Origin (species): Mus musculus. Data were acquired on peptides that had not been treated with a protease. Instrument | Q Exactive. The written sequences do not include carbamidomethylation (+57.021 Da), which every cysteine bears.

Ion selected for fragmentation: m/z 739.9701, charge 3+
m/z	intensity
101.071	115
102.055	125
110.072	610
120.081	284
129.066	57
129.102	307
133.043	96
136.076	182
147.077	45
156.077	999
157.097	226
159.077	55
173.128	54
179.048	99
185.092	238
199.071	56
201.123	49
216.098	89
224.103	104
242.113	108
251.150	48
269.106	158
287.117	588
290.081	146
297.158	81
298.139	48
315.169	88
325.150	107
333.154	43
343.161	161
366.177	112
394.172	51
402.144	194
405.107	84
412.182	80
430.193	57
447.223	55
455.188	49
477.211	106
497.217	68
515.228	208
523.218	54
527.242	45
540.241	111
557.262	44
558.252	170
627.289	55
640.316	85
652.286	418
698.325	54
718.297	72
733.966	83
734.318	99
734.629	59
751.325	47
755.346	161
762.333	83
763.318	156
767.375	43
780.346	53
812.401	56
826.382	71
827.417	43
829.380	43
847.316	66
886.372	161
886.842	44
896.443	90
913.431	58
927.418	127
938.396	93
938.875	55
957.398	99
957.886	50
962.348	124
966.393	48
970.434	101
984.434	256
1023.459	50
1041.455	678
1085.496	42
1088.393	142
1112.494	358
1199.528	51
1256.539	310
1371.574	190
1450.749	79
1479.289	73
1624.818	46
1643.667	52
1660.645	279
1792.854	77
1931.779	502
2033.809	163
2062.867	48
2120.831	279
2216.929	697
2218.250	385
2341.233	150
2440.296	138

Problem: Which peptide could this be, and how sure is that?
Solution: PSGTSQCEDGSAGGFQHLDMH (99%)

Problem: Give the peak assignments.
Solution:
Q immonium 101.071
E immonium 102.055
H immonium 110.072
F immonium 120.081
internal-AG 129.066
C(cam) immonium 133.043
y1 156.077
a2 157.097
internal-GT 159.077
b2 185.092
internal-SQ 216.098
b3-H2O 224.103
b3 242.113
internal-HL 251.150
y2-H2O 269.106
y2 287.117
internal-CE 290.081
b4-H2O 325.150
internal-GFQ 333.154
b4 343.161
internal-HLD 366.177
y3 402.144
internal-CED 405.107
b5-H2O 412.182
b5 430.193
y4-H2O 497.217
y4 515.228
b6-H2O 540.241
b6 558.252
y5 652.286
prec-H2O+++ 733.966
y6-H2O 762.333
y6-NH3 763.318
y6 780.346
b8 847.316
y7 927.418
b19-NH3++ 957.886
b9 962.348
b19++ 966.393
y8 984.434
y9 1041.455
b11-H2O 1088.393
y10 1112.494
y11 1199.528
y12 1256.539
y13 1371.574
y15 1660.645
b19 1931.779
y19 2033.809
y20 2120.831